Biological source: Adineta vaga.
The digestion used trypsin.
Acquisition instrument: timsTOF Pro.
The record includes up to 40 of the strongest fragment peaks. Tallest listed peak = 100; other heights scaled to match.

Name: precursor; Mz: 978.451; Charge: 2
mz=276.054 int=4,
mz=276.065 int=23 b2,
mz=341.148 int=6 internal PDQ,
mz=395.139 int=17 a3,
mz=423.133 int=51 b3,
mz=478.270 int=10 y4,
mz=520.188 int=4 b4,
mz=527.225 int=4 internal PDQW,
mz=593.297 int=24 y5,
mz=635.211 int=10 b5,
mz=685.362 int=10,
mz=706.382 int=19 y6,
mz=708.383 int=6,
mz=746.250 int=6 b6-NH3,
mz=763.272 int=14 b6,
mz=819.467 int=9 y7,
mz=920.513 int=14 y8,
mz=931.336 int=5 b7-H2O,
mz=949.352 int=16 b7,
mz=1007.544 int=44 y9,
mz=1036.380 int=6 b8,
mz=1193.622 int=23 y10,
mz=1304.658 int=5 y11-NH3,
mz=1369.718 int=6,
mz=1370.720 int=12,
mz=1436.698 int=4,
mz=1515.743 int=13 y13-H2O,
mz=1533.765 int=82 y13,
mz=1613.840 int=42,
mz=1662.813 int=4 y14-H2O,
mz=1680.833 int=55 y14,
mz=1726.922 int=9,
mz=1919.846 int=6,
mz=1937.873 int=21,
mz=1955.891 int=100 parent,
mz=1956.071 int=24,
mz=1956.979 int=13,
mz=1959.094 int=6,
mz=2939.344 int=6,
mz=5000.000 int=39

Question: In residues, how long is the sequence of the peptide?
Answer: Number of residues: 16.

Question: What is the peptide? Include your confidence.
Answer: C(cam)DFPDQWSTLLDTMVK, 99%

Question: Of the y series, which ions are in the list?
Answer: y4, y5, y6, y7, y8, y9, y10, y13 and y14.